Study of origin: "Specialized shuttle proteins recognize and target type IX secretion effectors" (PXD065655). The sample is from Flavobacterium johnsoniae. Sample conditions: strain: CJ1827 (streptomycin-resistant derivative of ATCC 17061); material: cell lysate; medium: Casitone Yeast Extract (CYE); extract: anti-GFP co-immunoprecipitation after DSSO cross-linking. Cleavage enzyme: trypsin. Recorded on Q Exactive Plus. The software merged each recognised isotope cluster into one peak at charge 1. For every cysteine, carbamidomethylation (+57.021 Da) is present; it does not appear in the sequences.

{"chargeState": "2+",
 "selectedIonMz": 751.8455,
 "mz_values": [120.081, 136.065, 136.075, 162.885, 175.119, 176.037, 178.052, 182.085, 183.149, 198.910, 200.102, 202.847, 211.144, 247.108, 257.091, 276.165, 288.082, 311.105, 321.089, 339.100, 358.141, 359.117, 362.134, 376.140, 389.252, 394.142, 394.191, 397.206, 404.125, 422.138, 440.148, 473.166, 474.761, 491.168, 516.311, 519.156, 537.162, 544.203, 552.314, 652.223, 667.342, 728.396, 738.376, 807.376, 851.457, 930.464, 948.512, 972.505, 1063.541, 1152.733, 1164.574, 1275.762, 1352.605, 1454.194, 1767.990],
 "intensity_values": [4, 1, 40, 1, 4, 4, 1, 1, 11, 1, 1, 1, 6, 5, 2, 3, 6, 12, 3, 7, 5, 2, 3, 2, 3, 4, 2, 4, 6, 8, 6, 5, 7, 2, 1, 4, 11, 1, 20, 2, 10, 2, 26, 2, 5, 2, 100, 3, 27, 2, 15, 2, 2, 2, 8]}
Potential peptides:
  (fo)-M(ox)YTDPIADYLTR	strong
Modified residues: formylation on the N-terminus and oxidation on M1; Chemical formula: C66H99N15O23S; Calculated monoisotopic mass: 1501.6759 Da; Share of listed intensity explained: 75%; Organism: Flavobacterium johnsoniae; Neutral mass: 1501.676 Da; Stretches of unproven order: none
Ions assigned:
* 136.08 = immonium Y
* 175.12 = y1
* 176.04 = b1
* 183.15 = int PI-CO
* 211.14 = int PI
* 276.17 = y2
* 311.11 = a2
* 321.09 = b2-H2O
* 339.10 = b2
* 389.25 = y3
* 397.21 = int DPIA
* 422.14 = b3-H2O
* 440.15 = b3
* 474.76 = y8 2+
* 537.16 = b4-H2O
* 552.31 = y4
* 652.22 = b5
* 667.34 = y5
* 738.38 = y6
* 851.46 = y7
* 948.51 = y8
* 1063.54 = y9